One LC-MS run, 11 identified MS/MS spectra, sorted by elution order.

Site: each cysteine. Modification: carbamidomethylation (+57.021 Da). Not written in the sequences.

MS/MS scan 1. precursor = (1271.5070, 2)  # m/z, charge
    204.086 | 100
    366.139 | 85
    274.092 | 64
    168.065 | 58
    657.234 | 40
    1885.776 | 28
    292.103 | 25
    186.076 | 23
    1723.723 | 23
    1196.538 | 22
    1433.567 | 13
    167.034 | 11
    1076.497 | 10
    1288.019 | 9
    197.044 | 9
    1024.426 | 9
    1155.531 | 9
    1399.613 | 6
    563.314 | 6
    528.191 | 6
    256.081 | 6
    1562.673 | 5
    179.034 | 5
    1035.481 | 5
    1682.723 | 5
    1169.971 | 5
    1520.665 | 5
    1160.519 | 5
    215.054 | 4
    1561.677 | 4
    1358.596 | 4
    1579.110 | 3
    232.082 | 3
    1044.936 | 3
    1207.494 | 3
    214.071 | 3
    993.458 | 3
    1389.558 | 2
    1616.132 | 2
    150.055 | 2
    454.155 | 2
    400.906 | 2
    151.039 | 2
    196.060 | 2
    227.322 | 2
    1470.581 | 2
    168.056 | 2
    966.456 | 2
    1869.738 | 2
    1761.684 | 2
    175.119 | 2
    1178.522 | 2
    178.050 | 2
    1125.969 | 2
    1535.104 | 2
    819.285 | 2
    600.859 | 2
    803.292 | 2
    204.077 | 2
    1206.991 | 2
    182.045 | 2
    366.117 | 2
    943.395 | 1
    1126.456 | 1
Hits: {"N(HexNAc3Hex4NeuAc1)NSDISSTR": "90%"}
Chemical formula: C96H160N18O61; Intensity explained: 74%; Backbone bonds with an ion: 2 of 8
Annotated peaks: 204.086 = ox HexNAc, 366.139 = ox HexHexNAc, 274.092 = ox NeuAc-H2O, 168.065 = ox HexNAc-2H2O, 657.234 = ox HexHexNAcNeuAc, 1885.776 = Y5, 292.103 = ox NeuAc, 186.076 = ox HexNAc-H2O, 1723.723 = Y4, 1196.538 = Y1, 1399.613 = Y2, 563.314 = y5, 528.191 = ox Hex2HexNAc, 1562.673 = Y3 M+1, 1561.677 = Y3, 993.458 = Y0, 175.119 = y1, 943.395 = Y5++

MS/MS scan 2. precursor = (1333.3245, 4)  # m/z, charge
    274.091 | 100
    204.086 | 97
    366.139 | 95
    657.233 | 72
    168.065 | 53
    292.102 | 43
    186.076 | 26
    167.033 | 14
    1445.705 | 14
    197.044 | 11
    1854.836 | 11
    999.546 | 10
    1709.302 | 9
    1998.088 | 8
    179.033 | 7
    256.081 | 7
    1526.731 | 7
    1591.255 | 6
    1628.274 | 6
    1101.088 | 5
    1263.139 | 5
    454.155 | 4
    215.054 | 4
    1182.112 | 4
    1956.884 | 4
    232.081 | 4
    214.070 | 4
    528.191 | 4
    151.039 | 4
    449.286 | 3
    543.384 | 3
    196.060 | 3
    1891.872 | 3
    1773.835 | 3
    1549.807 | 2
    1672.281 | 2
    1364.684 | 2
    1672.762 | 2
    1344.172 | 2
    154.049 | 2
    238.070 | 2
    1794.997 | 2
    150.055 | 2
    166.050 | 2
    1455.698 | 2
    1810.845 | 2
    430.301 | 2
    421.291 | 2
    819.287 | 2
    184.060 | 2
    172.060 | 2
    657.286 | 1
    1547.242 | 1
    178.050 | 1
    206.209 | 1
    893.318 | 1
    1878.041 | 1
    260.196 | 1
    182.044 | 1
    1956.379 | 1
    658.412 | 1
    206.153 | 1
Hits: {"VVLHPNYSQVDIGLIK carrying about 3535 Da of N-glycan of unsettled composition": "90%"}
Annotated peaks: 274.091 = ox NeuAc-H2O, 204.086 = ox HexNAc, 366.139 = ox HexHexNAc, 657.233 = ox HexHexNAcNeuAc, 168.065 = ox HexNAc-2H2O, 292.102 = ox NeuAc, 186.076 = ox HexNAc-H2O, 999.546 = Y1++, 1998.088 = Y1, 1101.088 = Y2++, 1263.139 = Y4++, 1182.112 = Y3++, 528.191 = ox Hex2HexNAc, 449.286 = b4, 543.384 = y5, 1344.172 = Y5++, 1794.997 = Y0, 430.301 = y4, 421.291 = a4, 260.196 = y2, 658.412 = y6

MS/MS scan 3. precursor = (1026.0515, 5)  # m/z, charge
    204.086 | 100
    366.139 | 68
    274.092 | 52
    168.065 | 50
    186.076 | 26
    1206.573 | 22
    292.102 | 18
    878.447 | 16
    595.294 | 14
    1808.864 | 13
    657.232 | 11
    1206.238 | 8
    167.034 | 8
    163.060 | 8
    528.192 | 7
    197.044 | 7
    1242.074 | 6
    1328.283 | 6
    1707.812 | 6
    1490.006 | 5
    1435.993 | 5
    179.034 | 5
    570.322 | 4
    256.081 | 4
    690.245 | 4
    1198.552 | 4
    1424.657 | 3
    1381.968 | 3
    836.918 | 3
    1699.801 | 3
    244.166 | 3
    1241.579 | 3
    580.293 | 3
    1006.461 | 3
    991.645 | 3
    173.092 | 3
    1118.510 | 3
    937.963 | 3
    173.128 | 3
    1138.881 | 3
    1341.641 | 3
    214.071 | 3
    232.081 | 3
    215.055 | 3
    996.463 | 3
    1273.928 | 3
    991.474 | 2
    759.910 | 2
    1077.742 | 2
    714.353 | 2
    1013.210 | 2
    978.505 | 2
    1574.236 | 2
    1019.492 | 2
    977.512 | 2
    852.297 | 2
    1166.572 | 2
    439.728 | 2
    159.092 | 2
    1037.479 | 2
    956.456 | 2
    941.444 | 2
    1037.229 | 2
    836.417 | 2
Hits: {"SLGNVNFTVSAEALESQELCGTEVPSVPEHGR plus an N-glycan near 1712 Da; its composition is open, taking the precursor as the M+1 isotope peak": "90%"}
Annotated peaks: 204.086 = ox HexNAc, 366.139 = ox HexHexNAc, 168.065 = ox HexNAc-2H2O, 186.076 = ox HexNAc-H2O, 1206.573 = Y1+++ M+1, 878.447 = y8, 595.294 = y5, 1808.864 = Y1++, 1206.238 = Y1+++, 528.192 = ox Hex2HexNAc, 1242.074 = y23++ M+1, 1435.993 = Y5+++, 1424.657 = y13, 1381.968 = Y4+++, 1241.579 = y23++, 173.128 = a2, 1341.641 = y25++, 1273.928 = Y2+++, 714.353 = b7-H2O, 977.512 = y9, 439.728 = y8++, 941.444 = y17++

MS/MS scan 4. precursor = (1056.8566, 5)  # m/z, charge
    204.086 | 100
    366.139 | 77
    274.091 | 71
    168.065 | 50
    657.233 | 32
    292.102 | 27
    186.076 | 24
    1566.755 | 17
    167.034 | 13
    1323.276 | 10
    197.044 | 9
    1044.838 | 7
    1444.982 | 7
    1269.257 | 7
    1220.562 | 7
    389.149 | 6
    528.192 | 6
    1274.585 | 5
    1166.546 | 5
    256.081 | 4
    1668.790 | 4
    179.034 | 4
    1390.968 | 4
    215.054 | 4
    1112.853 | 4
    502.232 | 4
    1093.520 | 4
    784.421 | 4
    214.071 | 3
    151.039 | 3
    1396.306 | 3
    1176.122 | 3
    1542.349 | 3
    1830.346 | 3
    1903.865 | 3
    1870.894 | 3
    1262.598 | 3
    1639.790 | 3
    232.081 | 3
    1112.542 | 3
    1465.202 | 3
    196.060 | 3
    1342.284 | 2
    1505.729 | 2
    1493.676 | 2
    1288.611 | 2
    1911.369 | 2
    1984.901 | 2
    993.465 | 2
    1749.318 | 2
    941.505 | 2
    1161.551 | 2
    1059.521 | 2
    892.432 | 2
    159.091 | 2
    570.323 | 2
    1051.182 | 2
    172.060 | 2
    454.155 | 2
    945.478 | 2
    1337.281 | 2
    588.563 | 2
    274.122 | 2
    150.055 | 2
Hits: {"ICDLLVANNHFAHFFAPQN(HexNAc4Hex5Fuc1NeuAc2)LTNMNK": "90%"}
Chemical formula: C221H343N43O101S2; Intensity explained: 77%; Backbone bonds with an ion: 5 of 24
Annotated peaks: 204.086 = ox HexNAc, 366.139 = ox HexHexNAc, 274.091 = ox NeuAc-H2O, 168.065 = ox HexNAc-2H2O, 657.233 = ox HexHexNAcNeuAc, 292.102 = ox NeuAc, 186.076 = ox HexNAc-H2O, 1566.755 = Y1++, 1044.838 = Y1+++, 1220.562 = Y4+++, 389.149 = b3, 528.192 = ox Hex2HexNAc, 1274.585 = Y5+++, 1166.546 = Y3+++, 502.232 = b4, 1093.520 = Y1+Fuc+++, 1830.346 = Y4++, 1870.894 = b16, 1639.790 = Y1+Fuc++, 1112.542 = y10-H2O, 1465.202 = Y0++, 1505.729 = b13, 1911.369 = Y5++, 1749.318 = Y3++, 1059.521 = y9, 274.122 = b2

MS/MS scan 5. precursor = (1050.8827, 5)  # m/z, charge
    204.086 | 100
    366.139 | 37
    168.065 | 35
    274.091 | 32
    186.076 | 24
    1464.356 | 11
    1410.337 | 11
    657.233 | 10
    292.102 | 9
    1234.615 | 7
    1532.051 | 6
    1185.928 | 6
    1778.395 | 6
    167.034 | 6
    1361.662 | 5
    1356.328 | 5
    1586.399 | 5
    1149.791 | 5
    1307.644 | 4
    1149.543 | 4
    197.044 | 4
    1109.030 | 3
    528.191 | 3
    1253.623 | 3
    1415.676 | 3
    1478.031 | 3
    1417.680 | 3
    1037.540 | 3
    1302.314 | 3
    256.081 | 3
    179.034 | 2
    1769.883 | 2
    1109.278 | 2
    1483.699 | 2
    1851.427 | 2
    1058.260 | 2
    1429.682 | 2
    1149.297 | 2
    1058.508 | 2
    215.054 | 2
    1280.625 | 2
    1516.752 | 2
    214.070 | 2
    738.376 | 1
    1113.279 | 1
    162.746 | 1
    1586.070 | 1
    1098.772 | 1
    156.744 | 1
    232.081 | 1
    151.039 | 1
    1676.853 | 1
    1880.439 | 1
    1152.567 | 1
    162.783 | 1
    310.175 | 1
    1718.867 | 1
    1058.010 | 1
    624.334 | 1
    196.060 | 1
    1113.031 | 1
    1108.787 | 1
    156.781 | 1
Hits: {"EEQFN(HexNAc4Hex4Fuc1NeuAc1)STFRVVSVLTVVHQDWLNGKEYK": "90%"}
Chemical formula: C225H349N45O98; Intensity explained: 75%; Backbone bonds with an ion: 8 of 27
Annotated peaks: 204.086 = ox HexNAc, 366.139 = ox HexHexNAc, 168.065 = ox HexNAc-2H2O, 274.091 = ox NeuAc-H2O, 186.076 = ox HexNAc-H2O, 657.233 = ox HexHexNAcNeuAc, 292.102 = ox NeuAc, 1234.615 = Y1+Fuc+++, 1185.928 = Y1+++, 1778.395 = Y1++, 1361.662 = Y4+++, 1307.644 = Y3+++, 528.191 = ox Hex2HexNAc, 1253.623 = Y2+++, 1415.676 = Y5+++, 1417.680 = y11, 1037.540 = y8, 1302.314 = Y2+Fuc+++, 1851.427 = Y1+Fuc++, 1280.625 = y10, 1516.752 = y12, 738.376 = y6, 1676.853 = Y0++, 1152.567 = y9, 310.175 = y2, 624.334 = y5

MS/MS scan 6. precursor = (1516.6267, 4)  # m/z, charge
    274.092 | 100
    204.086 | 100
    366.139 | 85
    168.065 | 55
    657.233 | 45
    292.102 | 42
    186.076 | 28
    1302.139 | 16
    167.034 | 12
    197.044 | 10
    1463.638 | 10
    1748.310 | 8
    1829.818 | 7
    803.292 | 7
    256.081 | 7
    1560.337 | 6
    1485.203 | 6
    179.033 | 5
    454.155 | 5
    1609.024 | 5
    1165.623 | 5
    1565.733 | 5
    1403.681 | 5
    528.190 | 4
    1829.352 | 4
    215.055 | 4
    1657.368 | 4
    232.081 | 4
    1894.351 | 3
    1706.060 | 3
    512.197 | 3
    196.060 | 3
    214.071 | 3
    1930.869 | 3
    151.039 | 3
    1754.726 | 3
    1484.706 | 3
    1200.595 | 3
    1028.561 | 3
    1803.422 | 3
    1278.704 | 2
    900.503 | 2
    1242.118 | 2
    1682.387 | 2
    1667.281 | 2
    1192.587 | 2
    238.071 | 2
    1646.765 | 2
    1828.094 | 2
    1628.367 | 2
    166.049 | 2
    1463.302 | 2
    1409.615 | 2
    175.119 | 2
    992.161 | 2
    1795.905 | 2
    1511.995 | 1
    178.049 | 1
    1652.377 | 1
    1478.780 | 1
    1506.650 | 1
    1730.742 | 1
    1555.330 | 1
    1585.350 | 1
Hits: {"FN(HexNAc6Hex7Fuc1NeuAc4)LTETSEAEIHQSFQHLLR": "90%"}
Chemical formula: C246H388N40O135; Intensity explained: 77%; Backbone bonds with an ion: 7 of 19
Annotated peaks: 274.092 = ox NeuAc-H2O, 204.086 = ox HexNAc, 366.139 = ox HexHexNAc, 168.065 = ox HexNAc-2H2O, 657.233 = ox HexHexNAcNeuAc, 292.102 = ox NeuAc, 186.076 = ox HexNAc-H2O, 1302.139 = Y1++, 1485.203 = Y3++ M+1, 1165.623 = y9, 1565.733 = Y4++, 1403.681 = Y2++, 528.190 = ox Hex2HexNAc, 512.197 = ox HexHexNAcFuc, 1484.706 = Y3++, 1200.595 = Y0++, 1028.561 = y8, 1278.704 = y10, 900.503 = y7, 1646.765 = Y5++, 175.119 = y1, 1795.905 = y15, 1478.780 = y12

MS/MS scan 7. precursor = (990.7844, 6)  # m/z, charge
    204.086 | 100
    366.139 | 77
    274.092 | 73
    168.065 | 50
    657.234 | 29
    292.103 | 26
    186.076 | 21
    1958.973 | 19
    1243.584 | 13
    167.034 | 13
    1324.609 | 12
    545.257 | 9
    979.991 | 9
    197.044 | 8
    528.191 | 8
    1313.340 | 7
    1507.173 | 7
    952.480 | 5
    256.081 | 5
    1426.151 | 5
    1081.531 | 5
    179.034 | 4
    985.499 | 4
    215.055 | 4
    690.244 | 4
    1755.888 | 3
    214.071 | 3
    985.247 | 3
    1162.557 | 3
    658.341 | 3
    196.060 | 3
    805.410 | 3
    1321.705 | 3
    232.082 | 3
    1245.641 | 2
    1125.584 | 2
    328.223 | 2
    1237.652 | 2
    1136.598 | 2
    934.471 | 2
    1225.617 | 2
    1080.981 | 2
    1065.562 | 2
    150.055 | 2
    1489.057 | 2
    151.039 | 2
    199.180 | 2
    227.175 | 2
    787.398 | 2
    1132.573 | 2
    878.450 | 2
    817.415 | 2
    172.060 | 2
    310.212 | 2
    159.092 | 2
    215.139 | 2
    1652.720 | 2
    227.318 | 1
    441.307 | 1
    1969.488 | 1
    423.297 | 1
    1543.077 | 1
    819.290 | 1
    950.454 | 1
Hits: {"IITILEEEMN(HexNAc4Hex5NeuAc2)VSVCGLYTYGKPVPGHVTVSICR": "90%"}
Chemical formula: C249H404N48O111S3; Intensity explained: 72%; Backbone bonds with an ion: 7 of 32
Annotated peaks: 204.086 = ox HexNAc, 366.139 = ox HexHexNAc, 274.092 = ox NeuAc-H2O, 168.065 = ox HexNAc-2H2O, 657.234 = ox HexHexNAcNeuAc, 292.103 = ox NeuAc, 186.076 = ox HexNAc-H2O, 528.191 = ox Hex2HexNAc, 1313.340 = Y1+++, 985.499 = Y1++++ M+1, 985.247 = Y1++++, 1321.705 = y12, 1245.641 = Y0+++, 1125.584 = y10, 328.223 = b3, 934.471 = Y0++++, 1225.617 = y22++, 1489.057 = Y4+++, 199.180 = a2, 227.175 = b2, 1132.573 = y20++, 817.415 = y22+++, 310.212 = b3-H2O, 215.139 = internal-IT, 441.307 = b4, 1969.488 = Y1++, 423.297 = b4-H2O, 1543.077 = Y5+++

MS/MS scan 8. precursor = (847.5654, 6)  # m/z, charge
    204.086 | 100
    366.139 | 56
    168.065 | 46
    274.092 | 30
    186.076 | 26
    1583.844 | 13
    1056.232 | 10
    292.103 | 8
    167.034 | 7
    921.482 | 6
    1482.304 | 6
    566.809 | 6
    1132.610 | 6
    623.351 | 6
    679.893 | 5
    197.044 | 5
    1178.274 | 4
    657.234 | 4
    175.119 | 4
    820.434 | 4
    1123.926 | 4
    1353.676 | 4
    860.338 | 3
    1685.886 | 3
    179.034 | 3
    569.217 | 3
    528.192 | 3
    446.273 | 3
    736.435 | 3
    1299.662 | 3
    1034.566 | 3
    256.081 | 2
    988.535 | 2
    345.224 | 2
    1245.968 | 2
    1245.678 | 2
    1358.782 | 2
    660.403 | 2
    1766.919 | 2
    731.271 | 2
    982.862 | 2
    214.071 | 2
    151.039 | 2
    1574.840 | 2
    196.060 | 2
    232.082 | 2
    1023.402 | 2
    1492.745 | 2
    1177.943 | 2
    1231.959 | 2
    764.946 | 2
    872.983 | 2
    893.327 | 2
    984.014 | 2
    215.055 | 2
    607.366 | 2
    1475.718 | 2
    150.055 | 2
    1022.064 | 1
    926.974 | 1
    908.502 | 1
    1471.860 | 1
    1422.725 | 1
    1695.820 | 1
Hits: {"LSLHRPALEDLLLGSEAN(HexNAc5Hex5NeuAc1)LTCTLTGLR": "90%"}
Chemical formula: C209H351N43O99S; Intensity explained: 85%; Backbone bonds with an ion: 15 of 26
Annotated peaks: 204.086 = ox HexNAc, 366.139 = ox HexHexNAc, 168.065 = ox HexNAc-2H2O, 274.092 = ox NeuAc-H2O, 186.076 = ox HexNAc-H2O, 1583.844 = Y1++, 1056.232 = Y1+++, 292.103 = ox NeuAc, 921.482 = y8, 1482.304 = Y0++, 566.809 = b10++, 1132.610 = b10, 623.351 = b11++, 679.893 = b12++, 1178.274 = Y3+++ M+1, 657.234 = ox HexHexNAcNeuAc, 175.119 = y1, 820.434 = y7, 1123.926 = Y2+++, 528.192 = ox Hex2HexNAc, 446.273 = y4, 736.435 = b13++, 1034.566 = y9, 988.535 = Y0+++, 345.224 = y3, 1358.782 = b12, 660.403 = y6, 1492.745 = y14, 1177.943 = Y3+++, 1231.959 = Y4+++, 764.946 = b14++, 872.983 = b16++, 607.366 = b5, 1475.718 = y14-NH3, 1022.064 = b19++, 908.502 = b17++, 1471.860 = b13

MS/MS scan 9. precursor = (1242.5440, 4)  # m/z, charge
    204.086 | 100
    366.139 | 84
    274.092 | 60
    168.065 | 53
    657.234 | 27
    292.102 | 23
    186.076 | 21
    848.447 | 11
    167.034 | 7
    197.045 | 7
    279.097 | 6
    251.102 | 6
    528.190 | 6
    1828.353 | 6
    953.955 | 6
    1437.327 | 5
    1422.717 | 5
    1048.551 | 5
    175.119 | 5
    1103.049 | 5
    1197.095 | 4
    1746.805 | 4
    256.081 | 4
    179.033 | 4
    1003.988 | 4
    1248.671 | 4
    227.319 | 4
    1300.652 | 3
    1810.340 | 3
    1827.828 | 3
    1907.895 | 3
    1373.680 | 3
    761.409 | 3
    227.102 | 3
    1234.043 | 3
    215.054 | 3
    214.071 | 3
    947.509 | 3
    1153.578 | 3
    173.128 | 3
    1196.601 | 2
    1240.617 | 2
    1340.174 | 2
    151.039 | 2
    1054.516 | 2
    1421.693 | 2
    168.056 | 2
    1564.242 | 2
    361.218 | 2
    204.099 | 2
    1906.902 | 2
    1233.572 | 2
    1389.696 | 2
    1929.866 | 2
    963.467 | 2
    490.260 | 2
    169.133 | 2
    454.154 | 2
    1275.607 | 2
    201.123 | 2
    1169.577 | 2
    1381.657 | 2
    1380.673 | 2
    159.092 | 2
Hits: {"GCVLLSYLNETVTVSASLESVR, glycosylated (about 2570 Da of glycan, composition uncertain)": "90%"}
Annotated peaks: 204.086 = ox HexNAc, 366.139 = ox HexHexNAc, 274.092 = ox NeuAc-H2O, 168.065 = ox HexNAc-2H2O, 657.234 = ox HexHexNAcNeuAc, 292.102 = ox NeuAc, 186.076 = ox HexNAc-H2O, 848.447 = y8, 251.102 = internal-SY, 528.190 = ox Hex2HexNAc, 1048.551 = y10, 175.119 = y1, 1248.671 = y12, 1300.652 = Y1++, 761.409 = y7, 947.509 = y9, 173.128 = internal-LS-CO, 1564.242 = Y4++, 361.218 = y3, 1233.572 = b11-NH3, 490.260 = y4, 201.123 = internal-LS

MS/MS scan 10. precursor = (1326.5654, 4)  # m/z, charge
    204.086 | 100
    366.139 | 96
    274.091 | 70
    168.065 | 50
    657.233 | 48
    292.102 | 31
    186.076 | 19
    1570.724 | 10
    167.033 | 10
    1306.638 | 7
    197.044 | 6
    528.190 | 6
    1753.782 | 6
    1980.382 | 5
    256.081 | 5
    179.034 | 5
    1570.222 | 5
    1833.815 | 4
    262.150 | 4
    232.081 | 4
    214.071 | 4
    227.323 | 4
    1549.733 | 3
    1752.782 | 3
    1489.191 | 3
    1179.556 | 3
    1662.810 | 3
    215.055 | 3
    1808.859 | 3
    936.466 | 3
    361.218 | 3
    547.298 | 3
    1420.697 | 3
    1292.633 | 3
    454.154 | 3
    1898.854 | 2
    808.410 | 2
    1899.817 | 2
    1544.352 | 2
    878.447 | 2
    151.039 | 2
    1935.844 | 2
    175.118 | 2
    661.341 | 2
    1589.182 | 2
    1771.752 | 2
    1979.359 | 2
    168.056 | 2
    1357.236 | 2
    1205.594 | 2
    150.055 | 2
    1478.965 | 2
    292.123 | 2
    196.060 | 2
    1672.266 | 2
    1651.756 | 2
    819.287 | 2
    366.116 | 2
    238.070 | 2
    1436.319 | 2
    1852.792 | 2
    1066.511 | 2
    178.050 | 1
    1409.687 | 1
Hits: {"MLNTSSLLEQLNEQFNWVSR plus an N-glycan near 2894 Da; its composition is open": "90%"}
Annotated peaks: 204.086 = ox HexNAc, 366.139 = ox HexHexNAc, 274.091 = ox NeuAc-H2O, 168.065 = ox HexNAc-2H2O, 657.233 = ox HexHexNAcNeuAc, 292.102 = ox NeuAc, 186.076 = ox HexNAc-H2O, 1570.724 = Y4++ M+1, 1306.638 = Y1++, 528.190 = ox Hex2HexNAc, 1570.222 = Y4++, 262.150 = y2, 1549.733 = y12, 1489.191 = Y3++, 1179.556 = y9, 1662.810 = y13, 936.466 = y7, 361.218 = y3, 547.298 = y4, 1420.697 = y11, 1292.633 = y10, 808.410 = y6, 175.118 = y1, 661.341 = y5

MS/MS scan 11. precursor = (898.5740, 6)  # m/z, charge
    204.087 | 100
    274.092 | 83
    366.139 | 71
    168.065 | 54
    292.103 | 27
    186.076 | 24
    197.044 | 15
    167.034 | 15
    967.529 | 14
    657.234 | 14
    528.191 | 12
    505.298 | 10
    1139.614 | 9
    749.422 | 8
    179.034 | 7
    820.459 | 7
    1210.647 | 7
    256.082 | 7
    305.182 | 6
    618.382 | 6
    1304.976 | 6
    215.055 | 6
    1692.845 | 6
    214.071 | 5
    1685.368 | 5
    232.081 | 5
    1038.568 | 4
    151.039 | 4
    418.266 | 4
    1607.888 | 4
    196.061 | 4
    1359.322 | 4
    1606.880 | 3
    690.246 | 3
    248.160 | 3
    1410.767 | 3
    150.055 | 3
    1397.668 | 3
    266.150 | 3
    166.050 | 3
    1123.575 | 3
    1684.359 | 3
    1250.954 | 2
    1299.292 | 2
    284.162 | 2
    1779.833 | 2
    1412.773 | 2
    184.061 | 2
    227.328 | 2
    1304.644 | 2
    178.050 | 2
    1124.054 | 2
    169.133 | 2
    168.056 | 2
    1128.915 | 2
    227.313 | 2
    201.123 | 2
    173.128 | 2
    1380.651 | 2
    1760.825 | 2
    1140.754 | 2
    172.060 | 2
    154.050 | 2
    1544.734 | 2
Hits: {"QLAHQSN(HexNAc4Hex5NeuAc2)STNIFFSPVSIATAFAMLSLGTK": "90%"}
Chemical formula: C227H361N43O104S; Intensity explained: 79%; Backbone bonds with an ion: 13 of 29
Annotated peaks: 204.087 = ox HexNAc, 274.092 = ox NeuAc-H2O, 366.139 = ox HexHexNAc, 168.065 = ox HexNAc-2H2O, 292.103 = ox NeuAc, 186.076 = ox HexNAc-H2O, 967.529 = y9, 657.234 = ox HexHexNAcNeuAc, 528.191 = ox Hex2HexNAc, 505.298 = y5, 1139.614 = y11, 749.422 = y7, 820.459 = y8, 1210.647 = y12, 305.182 = y3, 618.382 = y6, 1304.976 = Y4+++ M+1, 1038.568 = y10, 418.266 = y4, 1607.888 = y16 M+1, 1606.880 = y16, 248.160 = y2, 1410.767 = y14, 266.150 = internal-SPV-H2O, 284.162 = internal-SPV, 1304.644 = Y4+++, 1128.915 = Y1+++, 201.123 = y4-NH3++

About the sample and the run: Sample details: material: plasma. Enzymatic digestion was performed using trypsin. Precursors were fragmented using HCD.